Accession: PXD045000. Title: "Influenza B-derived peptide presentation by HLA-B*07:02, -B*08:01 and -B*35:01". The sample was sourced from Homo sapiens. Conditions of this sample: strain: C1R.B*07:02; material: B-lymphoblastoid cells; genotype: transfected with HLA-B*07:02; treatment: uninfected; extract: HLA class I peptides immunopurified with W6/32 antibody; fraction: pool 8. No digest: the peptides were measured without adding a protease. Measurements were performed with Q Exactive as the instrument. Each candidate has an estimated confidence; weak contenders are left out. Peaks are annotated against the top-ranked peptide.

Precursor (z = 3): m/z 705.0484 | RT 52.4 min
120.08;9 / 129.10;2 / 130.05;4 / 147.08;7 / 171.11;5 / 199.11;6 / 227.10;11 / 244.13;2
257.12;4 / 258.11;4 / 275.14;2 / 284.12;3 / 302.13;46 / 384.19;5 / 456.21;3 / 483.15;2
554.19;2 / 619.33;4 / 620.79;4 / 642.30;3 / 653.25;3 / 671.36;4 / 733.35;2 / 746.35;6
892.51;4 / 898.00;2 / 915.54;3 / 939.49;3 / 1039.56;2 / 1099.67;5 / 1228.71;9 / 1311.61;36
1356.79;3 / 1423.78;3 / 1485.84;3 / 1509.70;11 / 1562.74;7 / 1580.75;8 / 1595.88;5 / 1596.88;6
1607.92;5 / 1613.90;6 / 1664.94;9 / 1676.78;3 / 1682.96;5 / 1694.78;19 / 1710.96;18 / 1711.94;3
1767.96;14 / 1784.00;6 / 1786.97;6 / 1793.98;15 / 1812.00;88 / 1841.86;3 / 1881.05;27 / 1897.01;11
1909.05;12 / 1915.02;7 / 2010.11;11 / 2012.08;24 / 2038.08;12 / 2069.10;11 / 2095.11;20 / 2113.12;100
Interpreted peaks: [(120.08, "immonium F"), (171.11, "a(2)+"), (199.11, "b(2)+"), (284.12, "y(3)-H2O+"), (302.13, "y(3)+"), (384.19, "b(7)-NH3++"), (456.21, "b(4)+"), (671.36, "y(18)+++"), (898.00, "b(16)-NH3++"), (1423.78, "b(12)+"), (1607.92, "b(14)+"), (1664.94, "b(15)+"), (1784.00, "a(16)+"), (1786.97, "y(16)+"), (1793.98, "b(16)-H2O+"), (1812.00, "b(16)+"), (1881.05, "a(17)+"), (1897.01, "y(17)-H2O+"), (1909.05, "b(17)+"), (1915.02, "y(17)+"), (2010.11, "a(18)+"), (2012.08, "y(18)+"), (2038.08, "b(18)+"), (2113.12, "precursor+")]
First choice: TPQEKEAIERLKALGFPEG (confidence 99%)
Elemental formula: C94H153N25O30 | Theoretical neutral mass: 2112.1215 Da | Mass error: +0.9 ppm | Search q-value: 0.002 | Protein's organism: Homo sapiens